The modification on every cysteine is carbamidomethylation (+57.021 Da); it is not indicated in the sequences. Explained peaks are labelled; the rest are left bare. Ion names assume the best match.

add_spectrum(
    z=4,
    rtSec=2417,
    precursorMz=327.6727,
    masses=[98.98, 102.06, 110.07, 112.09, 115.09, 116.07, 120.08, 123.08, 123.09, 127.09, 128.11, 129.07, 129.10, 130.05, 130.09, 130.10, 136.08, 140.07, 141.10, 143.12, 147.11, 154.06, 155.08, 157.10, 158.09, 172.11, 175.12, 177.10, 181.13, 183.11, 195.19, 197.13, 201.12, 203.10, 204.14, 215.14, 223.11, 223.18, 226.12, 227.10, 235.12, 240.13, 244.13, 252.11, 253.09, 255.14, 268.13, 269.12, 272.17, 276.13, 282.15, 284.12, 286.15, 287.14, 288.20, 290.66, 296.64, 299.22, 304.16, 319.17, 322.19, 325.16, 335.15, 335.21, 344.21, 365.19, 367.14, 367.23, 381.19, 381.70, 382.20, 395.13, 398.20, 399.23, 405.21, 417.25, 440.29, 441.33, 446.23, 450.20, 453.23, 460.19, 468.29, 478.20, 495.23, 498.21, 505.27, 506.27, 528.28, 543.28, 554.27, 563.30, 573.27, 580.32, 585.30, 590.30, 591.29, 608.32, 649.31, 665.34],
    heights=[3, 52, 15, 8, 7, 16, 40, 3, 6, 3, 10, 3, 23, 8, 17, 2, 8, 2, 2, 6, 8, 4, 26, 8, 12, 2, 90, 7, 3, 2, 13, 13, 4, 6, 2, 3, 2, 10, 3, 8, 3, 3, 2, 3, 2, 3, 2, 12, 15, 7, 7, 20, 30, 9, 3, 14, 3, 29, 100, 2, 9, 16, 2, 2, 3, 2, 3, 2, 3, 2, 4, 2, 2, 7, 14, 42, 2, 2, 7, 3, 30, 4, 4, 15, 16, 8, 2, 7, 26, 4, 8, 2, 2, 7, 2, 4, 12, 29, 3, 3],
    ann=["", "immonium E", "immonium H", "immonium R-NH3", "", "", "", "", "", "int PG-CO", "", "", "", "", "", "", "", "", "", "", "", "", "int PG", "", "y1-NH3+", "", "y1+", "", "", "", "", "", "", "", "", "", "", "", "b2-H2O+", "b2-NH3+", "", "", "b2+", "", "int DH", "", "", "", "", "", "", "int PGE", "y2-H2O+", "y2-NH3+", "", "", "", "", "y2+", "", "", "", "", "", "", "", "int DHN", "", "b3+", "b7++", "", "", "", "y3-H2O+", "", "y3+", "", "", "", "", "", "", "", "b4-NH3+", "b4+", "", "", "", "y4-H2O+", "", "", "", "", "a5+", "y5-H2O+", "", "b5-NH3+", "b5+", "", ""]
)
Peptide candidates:
1. KDHNIPGELER | confident
Matched intensity: 52%
Bond coverage: 8 of 10
Species: Mus musculus
Observed mass: 1306.662 Da
Order not shown by the fragments: K1-D2, P6-G7

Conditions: The sample derives from Mus musculus. The sample: material: whole brain lysate immunoprecipitate; treatment: anti-Gαo IP, GTPγS; dose: 100 µM nucleotide; extract: gel plug in-gel tryptic digest. Proteolysis was carried out with trypsin. Mass spectrometer used: Q Exactive Plus.